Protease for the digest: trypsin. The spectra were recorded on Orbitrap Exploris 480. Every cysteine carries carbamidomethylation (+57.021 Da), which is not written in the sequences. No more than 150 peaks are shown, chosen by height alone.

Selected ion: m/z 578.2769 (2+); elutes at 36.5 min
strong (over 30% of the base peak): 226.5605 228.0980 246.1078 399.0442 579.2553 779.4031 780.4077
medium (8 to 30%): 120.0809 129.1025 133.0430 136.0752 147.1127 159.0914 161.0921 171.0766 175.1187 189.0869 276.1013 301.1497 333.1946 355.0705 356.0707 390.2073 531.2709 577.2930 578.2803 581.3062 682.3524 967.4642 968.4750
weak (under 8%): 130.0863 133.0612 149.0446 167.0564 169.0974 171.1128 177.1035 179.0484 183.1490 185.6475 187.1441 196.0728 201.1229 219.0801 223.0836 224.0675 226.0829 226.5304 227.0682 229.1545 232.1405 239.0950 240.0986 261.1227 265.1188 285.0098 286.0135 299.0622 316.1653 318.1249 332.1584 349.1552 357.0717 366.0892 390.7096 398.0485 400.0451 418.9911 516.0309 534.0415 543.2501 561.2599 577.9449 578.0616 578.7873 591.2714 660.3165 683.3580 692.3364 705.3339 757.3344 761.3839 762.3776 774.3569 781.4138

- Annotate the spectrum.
  175.1187: y1, 232.1405: y2, 581.3062: y5, 682.3524: y6, 779.4031: y7, 390.2073: y7++, 967.4642: y9, 189.0869: b2, 246.1078: b3, 762.3776: y7-NH3, 171.0766: b2-H2O, 228.0980: b3-H2O, 161.0921: a2, 578.2803: precursor++, 276.1013: int SGM, 136.0752: imm(Y), 390.7096: y7++ isotope, 578.7873: precursor++ isotope, 683.3580: y6 isotope, 780.4077: y7 isotope, 781.4138: y7 2nd isotope, 968.4750: y9 isotope

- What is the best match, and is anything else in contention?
  TSGMPTSYVGR
Probability correct: 0.99

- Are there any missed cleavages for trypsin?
  None present.

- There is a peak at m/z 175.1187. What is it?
  The ion observed at m/z 175.1187 is y1. It represents the last residue (R), charge 1+.

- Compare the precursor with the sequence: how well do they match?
  The error is +0.2 ppm relative to the theoretical m/z of 578.2768.